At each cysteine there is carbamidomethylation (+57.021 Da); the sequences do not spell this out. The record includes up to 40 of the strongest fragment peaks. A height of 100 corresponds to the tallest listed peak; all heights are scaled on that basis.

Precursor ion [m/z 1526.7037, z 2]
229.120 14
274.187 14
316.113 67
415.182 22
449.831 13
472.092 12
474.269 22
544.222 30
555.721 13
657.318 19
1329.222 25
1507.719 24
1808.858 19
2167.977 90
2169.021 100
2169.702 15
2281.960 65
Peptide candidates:
  DAEVEILDPFDWDSEGNYQELIEAVR (confidence 90%)
Elemental formula: C135H198N32O49
Calculated monoisotopic mass: 3051.3985 Da
Share of listed intensity explained: 57%
Protein: Uncharacterized protein (BJF96_g442, A0A2J8CI76)
Protein positions: 95-120
Organism: Verticillium dahliae
Observed mass: 3051.393 Da
Order taken from the database: D1-E3, L7-D8, P9-D11, W12-D13, S14-I22, E23-A24, V25-R26
Marked peaks:
229.12	internal-EV
274.19	y2
316.11	b3
415.18	b4
474.27	y4
544.22	b5
657.32	b6
1507.72	y13
1808.86	y15
2167.98	y18

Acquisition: Sample: Verticillium dahliae JR2. The digest was prepared with trypsin. The spectra were recorded on Q Exactive HF. Where isotope peaks gave a fragment's charge, it was converted to its singly charged m/z.